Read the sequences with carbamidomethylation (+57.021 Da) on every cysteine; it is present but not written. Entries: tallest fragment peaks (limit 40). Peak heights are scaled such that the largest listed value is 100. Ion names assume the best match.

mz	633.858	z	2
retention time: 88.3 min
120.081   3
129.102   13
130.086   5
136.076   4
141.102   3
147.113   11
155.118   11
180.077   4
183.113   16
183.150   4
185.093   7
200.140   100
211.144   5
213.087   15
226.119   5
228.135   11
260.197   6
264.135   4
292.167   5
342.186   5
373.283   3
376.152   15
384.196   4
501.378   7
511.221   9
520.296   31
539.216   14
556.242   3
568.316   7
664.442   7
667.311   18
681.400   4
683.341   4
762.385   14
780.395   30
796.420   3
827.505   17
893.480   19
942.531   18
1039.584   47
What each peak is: 129.102 (y1-H2O), 130.086 (y1-NH3), 136.076 (immonium Y), 147.113 (y1), 183.150 (int LP-CO), 185.093 (int PD-CO), 200.140 (a2), 211.144 (int LP), 213.087 (int PD), 228.135 (b2), 260.197 (y2), 292.167 (int YK), 373.283 (y3), 376.152 (int PDY), 501.378 (y4), 520.296 (y8²⁺), 539.216 (int PDYY), 568.316 (int YYKI), 664.442 (y5), 667.311 (int PDYYK), 780.395 (int PDYYKI), 827.505 (y6), 942.531 (y7), 1039.584 (y8)
Rank 1: NLPDYYKIIK
Chance of being right: 0.99
PTMs: none
Elemental formula: C61H95N13O16
Monoisotopic mass: 1265.7020 Da
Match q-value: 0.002
From protein: Bromodomain-containing protein 4 (BRD4, O60885)
Organism: Homo sapiens
Stretches of unproven order: N1-L2

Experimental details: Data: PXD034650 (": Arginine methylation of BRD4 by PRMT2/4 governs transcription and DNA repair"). The sample was taken from Homo sapiens. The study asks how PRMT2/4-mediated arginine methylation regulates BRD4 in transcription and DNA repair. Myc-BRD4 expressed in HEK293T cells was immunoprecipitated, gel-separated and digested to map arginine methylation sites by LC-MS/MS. Sample conditions: strain: HEK293T; material: Myc-BRD4 immunoprecipitate gel band; genotype: overexpression of Myc-BRD4. The protein sample was treated with trypsin for digestion. Data were collected with HCD fragmentation on Orbitrap Fusion Lumos.